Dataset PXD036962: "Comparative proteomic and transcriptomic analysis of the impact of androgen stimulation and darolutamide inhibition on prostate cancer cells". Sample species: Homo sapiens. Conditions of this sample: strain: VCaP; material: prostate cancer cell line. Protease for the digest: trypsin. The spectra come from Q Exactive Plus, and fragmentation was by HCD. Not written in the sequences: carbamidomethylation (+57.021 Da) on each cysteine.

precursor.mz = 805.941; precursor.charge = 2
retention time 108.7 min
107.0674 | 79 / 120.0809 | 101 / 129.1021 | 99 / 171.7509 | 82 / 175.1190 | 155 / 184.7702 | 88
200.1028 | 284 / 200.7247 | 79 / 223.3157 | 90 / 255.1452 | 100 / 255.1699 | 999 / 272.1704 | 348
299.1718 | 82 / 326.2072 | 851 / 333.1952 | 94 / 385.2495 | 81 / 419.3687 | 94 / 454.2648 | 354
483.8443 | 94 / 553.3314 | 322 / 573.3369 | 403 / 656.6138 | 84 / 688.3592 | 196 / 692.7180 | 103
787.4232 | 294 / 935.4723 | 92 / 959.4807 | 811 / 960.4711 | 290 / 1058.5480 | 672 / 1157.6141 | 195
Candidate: [+27.9949]-ILAQVVGDVDTSLPR
P(correct): 90%
Could also be: none found
Mods: formylation on the N-terminus | Share of listed intensity explained: 81% | Cleavages seen: 11 of 14 | Protein match: 116 kDa U5 small nuclear ribonucleoprotein component (EFTUD2, Q15029) | Position in protein: 380-394 | Taxon: Homo sapiens | Observed mass: 1609.867 Da | Order taken from the database: I1-L2, G7-D8, T11-S12
Ion assignments:
175.1190,y1
200.1028,AQ internal
255.1452,y2-NH3
255.1699,b2
272.1704,y2
299.1718,AQV internal
326.2072,b3
385.2495,y3
454.2648,b4
553.3314,b5
573.3369,y5
688.3592,y6
787.4232,y7
959.4807,y9
1058.5480,y10
1157.6141,y11